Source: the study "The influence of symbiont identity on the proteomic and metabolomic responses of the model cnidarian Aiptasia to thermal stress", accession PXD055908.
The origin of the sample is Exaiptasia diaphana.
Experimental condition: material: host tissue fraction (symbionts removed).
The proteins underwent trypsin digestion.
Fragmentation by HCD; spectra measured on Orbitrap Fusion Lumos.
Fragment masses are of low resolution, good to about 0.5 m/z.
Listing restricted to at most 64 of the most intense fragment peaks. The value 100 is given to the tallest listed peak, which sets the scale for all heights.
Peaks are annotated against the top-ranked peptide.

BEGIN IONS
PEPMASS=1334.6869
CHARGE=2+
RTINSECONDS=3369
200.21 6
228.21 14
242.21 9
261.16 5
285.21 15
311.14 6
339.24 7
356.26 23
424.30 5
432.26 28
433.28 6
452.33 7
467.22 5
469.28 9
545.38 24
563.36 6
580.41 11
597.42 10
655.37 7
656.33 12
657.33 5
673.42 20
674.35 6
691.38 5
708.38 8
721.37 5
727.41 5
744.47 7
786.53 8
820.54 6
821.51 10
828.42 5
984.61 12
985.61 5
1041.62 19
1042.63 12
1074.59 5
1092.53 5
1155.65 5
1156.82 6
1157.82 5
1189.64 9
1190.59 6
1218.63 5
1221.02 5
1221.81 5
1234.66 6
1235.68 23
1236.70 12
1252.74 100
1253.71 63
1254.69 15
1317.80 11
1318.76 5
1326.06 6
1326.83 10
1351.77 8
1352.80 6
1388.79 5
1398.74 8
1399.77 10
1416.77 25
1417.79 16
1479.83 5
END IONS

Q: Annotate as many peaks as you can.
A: 261.16 -> y2 +NK, 432.26 -> y4 +GN, 545.38 -> y5 +I, 673.42 -> y6 +Q, 786.53 -> y7 +L, 984.61 -> y9 +PT, 1041.62 -> y10 +G, 1155.65 -> y11 +N, 1252.74 -> y12 +P, 1351.77 -> y13 +V, 1479.83 -> y14 +K, 228.21 -> b2 +NL, 285.21 -> b3 +G, 356.26 -> b4 +A, 469.28 -> b5 +L, 597.42 -> b6 +Q, 744.47 -> b7 +F, 1074.59 -> b10 +TND, 1189.64 -> b11 +D, 1317.80 -> b12 +K, 1416.77 -> b13 +V, 655.37 -> y6-18, 656.33 -> y6-17, 1234.66 -> y12-18, 1235.68 -> y12-17, 339.24 -> b4-17, 452.33 -> b5-17, 580.41 -> b6-17, 727.41 -> b7-17, 828.42 -> b8-17, 1398.74 -> b13-18, 1399.77 -> b13-17, 200.21 -> a2, 1388.79 -> a13, 433.28 -> y4 iso1, 657.33 -> y6-17 iso1, 674.35 -> y6 iso1, 985.61 -> y9 iso1, 1042.63 -> y10 iso1, 1190.59 -> b11 iso1, 1236.70 -> y12-17 iso1, 1253.71 -> y12 iso1, 1318.76 -> b12 iso1, 1352.80 -> y13 iso1, 1417.79 -> b13 iso1

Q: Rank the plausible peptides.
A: NLGALQFTNDDKVPNGPTLQIGNNK (0.99)

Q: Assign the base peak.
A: mz=1252.74; ion=y12; description=the last 12 residues (PNGPTLQIGNNK), charge 1+

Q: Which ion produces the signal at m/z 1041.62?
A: m/z 1041.62 is assigned as y10, that is, the last 10 residues (GPTLQIGNNK), charge 1+.

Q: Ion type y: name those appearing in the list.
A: y2, y4, y5, y6, y7, y9, y10, y11, y12, y13 and y14.

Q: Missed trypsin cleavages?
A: Uncut after K12; total 1.